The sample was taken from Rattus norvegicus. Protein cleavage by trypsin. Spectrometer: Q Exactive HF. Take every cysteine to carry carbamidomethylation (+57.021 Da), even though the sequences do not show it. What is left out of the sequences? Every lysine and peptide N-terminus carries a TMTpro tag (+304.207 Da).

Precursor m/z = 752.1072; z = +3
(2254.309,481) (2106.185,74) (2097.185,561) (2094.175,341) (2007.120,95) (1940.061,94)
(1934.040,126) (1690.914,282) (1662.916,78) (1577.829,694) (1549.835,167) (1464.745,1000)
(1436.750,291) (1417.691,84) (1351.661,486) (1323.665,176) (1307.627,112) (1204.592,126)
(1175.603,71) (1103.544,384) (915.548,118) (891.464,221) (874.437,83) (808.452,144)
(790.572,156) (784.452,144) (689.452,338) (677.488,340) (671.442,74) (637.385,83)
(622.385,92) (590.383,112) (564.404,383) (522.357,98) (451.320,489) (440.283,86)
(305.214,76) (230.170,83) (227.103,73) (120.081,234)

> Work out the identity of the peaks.
451.320 y_1 +K; 564.404 y_2 +I; 677.488 y_3 +I; 790.572 y_4 +I; 891.464 b_4; 1103.544 b_6 +PD; 1204.592 b_7 +T; 1351.661 b_8 +F; 1464.745 b_9 +L; 1577.829 b_10 +I; 1690.914 b_11 +I; 874.437 b_4-NH3; 1323.665 a_8; 1436.750 a_9; 1549.835 a_10; 1662.916 a_11; 2254.309 parent; 120.081 immonium F; 305.214 whole tag

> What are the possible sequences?
WERDPDTFLIIIK, 0.99

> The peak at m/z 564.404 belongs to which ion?
m/z 564.404 is assigned as y_2, that is, the last 2 residues (IK), charge 1+.

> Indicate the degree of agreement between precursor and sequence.
Since the calculated m/z is 752.1079, the error works out to -0.9 ppm.

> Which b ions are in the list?
b4, b6, b7, b8, b9, b10 and b11.